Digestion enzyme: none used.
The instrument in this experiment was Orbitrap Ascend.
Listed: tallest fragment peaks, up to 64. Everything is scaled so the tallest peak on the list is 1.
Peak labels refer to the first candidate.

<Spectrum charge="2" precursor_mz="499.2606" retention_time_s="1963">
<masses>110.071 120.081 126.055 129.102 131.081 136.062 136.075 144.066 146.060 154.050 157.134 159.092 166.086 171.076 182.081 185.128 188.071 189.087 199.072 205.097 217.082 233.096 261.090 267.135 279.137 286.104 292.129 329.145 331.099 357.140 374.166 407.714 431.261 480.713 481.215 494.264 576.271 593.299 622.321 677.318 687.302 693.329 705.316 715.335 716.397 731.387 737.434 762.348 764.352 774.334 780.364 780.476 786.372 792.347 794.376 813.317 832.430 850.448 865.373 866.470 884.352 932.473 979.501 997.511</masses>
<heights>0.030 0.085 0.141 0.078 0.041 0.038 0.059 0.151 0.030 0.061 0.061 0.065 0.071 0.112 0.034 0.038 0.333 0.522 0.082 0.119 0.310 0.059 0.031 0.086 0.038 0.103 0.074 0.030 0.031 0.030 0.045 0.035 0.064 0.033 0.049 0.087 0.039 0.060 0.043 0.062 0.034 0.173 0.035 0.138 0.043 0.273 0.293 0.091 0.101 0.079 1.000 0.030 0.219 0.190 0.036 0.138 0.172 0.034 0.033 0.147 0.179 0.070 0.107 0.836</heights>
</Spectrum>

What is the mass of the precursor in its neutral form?
996.507 Da, where the mass equals 2 times (m/z − 1.00728).

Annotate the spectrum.
| m/z | ion |
|---|---|
| 997.511 | precursor |
| 737.434 | y6 |
| 731.387 | b6 |
| 832.430 | b7 |
| 866.470 | y7 |
| 267.135 | y2 |
| 120.081 | Imm-F |
| 166.086 | y1 |
| 233.096 | a2 |
| 407.714 | b7-H2O 2+ |
| 261.090 | b2 |

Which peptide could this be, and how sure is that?
1) MESRVKTF	90%
Further peaks fit a co-eluting peptide: DTSGRTSSW/2 at m/z 498.72, with y1 205.097, b2 217.082, y2 292.129, y6 693.329, b7 705.316, y7 780.364, b8 792.347